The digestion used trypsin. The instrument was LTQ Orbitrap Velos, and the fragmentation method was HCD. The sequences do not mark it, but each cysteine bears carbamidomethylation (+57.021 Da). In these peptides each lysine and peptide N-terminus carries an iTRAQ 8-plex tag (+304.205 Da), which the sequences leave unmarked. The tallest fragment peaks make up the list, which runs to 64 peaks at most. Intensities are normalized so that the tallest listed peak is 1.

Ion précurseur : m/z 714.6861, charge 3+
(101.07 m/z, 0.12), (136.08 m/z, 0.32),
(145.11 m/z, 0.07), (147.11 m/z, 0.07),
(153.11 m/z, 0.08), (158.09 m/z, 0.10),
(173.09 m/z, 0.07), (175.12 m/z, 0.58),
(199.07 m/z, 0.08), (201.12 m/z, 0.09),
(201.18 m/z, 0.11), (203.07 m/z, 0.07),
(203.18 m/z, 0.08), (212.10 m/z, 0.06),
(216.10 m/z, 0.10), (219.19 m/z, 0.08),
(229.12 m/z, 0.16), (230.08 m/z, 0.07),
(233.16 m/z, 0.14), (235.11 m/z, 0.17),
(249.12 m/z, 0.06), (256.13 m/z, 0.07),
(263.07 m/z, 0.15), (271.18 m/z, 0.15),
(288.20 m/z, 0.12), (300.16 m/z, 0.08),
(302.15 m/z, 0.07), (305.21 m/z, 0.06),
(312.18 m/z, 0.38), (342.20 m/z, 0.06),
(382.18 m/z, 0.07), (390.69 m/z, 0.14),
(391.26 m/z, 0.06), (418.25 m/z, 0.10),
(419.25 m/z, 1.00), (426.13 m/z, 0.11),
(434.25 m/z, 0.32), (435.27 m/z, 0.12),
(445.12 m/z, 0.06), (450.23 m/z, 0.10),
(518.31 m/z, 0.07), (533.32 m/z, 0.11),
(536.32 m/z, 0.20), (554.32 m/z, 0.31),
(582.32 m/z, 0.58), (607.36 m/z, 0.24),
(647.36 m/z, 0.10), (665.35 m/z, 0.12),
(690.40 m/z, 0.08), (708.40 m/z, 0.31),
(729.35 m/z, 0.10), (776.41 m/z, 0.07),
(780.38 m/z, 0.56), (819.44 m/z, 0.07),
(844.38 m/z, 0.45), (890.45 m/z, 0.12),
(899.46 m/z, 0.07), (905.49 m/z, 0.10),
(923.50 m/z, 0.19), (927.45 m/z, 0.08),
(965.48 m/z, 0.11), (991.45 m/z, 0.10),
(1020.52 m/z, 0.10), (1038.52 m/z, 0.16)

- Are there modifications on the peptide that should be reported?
  Yes, this peptide carries oxidation on M3.

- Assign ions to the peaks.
  101.07,imm(Q)
136.08,imm(Y)
158.09,y(1)-NH3
173.09,internal-TA
175.12,y(1)
201.12,internal-LD-CO
203.07,internal-DS
216.10,internal-SQ
229.12,internal-LD
249.12,internal-TF
263.07,internal-M[Oxidation]D
271.18,y(2)-NH3
288.20,y(2)
305.21,cleaved tag
391.26,a(1)
418.25,y(3)-NH3
419.25,b(1)
426.13,internal-YM[Oxidation]D
435.27,y(3)
518.31,y(4)-H2O
536.32,y(4)
554.32,a(2)
582.32,b(2)
607.36,y(5)
665.35,b(3)-CH4SO
690.40,y(6)-H2O
708.40,y(6)
729.35,b(3)
780.38,b(4)-CH4SO
819.44,y(7)-NH3
844.38,b(4)
905.49,y(8)-H2O
923.50,y(8)
927.45,b(5)-CH4SO
991.45,b(5)
1020.52,y(9)-H2O
1038.52,y(9)

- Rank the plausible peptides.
  NYM[Oxidation]DFLDSQTATFIR (confidence 0.99)
Probably co-isolated: EVNENFAIDLIAQQPVNEVDHR [z=4] - y(2) 312.18, b(2) 533.32, b(3) 647.36, b(4) 776.41, b(5) 890.45, y(8) 965.48